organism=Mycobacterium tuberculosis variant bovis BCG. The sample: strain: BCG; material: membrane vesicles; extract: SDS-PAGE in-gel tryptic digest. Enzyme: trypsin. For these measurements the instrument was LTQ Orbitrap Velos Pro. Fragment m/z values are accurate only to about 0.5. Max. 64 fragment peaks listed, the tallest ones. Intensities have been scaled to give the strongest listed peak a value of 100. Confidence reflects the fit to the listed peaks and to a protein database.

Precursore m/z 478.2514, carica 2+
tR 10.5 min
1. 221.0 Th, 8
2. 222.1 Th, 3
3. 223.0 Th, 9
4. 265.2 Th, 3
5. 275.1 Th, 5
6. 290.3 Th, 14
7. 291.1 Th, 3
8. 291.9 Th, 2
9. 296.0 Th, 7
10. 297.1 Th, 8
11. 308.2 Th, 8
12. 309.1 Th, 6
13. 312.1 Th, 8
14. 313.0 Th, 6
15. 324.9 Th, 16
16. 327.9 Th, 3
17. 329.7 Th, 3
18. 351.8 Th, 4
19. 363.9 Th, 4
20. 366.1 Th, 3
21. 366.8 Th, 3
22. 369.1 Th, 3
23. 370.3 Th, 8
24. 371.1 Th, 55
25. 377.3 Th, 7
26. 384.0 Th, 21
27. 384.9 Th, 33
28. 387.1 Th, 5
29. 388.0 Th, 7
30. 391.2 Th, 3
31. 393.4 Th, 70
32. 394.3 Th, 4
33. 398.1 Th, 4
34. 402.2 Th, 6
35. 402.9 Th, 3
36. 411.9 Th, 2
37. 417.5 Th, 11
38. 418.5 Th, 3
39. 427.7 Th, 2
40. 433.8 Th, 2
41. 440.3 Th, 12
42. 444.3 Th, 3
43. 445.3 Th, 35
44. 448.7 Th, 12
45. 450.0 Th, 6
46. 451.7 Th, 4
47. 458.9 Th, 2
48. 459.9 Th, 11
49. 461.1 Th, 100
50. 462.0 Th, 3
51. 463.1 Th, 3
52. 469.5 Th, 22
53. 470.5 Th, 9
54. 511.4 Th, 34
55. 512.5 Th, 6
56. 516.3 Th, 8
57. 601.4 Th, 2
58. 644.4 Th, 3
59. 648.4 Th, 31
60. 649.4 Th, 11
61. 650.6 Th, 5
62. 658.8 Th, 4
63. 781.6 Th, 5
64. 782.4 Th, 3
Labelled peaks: y2 +HR 312.1, y3 +Q 440.3, y4 +A 511.4, y5 +H 648.4, y5^2 324.9, y6^2 +H 393.4, b3 +AVH 308.2, b4 +H 445.3, b5 +A 516.3, b6 +Q 644.4, b3-H2O 290.3, prec-H2O^2 469.5, y4 isotope 512.5, y5 isotope 649.4
Candidate: AVHHAQHR
Match confidence: confident
Precursor mass error: -1.4 ppm | Cleavages seen: 5 of 7 | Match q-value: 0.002 | Protein match: Acyl-CoA dehydrogenase (fadE8, A0A655AFW7) | Residues: 312-319 | Organism: Mycobacterium tuberculosis | Stretches of unproven order: A1-V2, H7-R8